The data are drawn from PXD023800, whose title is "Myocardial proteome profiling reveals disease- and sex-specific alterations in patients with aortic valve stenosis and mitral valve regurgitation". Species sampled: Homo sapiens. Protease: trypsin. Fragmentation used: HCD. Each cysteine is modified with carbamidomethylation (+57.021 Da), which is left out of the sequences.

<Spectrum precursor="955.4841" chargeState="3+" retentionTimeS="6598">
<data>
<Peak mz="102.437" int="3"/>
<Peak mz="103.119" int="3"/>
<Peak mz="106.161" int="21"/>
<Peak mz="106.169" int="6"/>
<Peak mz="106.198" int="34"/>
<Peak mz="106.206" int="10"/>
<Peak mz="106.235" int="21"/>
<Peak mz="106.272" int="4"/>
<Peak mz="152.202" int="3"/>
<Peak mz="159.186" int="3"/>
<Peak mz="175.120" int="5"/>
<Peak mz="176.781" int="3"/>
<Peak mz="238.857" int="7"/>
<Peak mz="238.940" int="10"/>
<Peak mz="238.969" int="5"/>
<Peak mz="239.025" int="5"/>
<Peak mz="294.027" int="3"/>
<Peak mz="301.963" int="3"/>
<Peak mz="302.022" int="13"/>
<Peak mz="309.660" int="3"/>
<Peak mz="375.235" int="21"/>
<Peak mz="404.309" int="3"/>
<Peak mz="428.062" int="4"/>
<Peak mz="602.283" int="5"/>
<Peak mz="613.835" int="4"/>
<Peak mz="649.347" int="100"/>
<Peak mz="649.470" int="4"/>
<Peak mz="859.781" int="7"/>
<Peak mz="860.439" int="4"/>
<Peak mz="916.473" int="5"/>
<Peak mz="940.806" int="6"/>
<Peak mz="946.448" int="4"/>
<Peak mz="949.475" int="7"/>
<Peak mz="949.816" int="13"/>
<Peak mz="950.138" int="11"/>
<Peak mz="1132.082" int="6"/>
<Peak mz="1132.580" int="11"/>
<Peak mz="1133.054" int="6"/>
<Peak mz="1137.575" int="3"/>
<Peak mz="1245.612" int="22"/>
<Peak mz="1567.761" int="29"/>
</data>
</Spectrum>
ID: ASEASRPIMAQNPVDAPGRPEVTDVTR (probable)
Calculated mass: 2863.4247 Da; Matched intensity: 54%; Bonds covered: 8 of 26; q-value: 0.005; Protein match: Titin (TTN, Q8WZ42)
Annotated peaks:
175.120: y1
375.235: y3
916.473: y8
613.835: y11^2
649.347: y12^2
1132.082: y21^2
859.781: y24^3
602.283: b6
1567.761: b15
1137.575: b22^2
1245.612: b24^2
949.475: precursor-H2O^3
949.816: precursor-NH3^3
1132.580: y21^2 iso1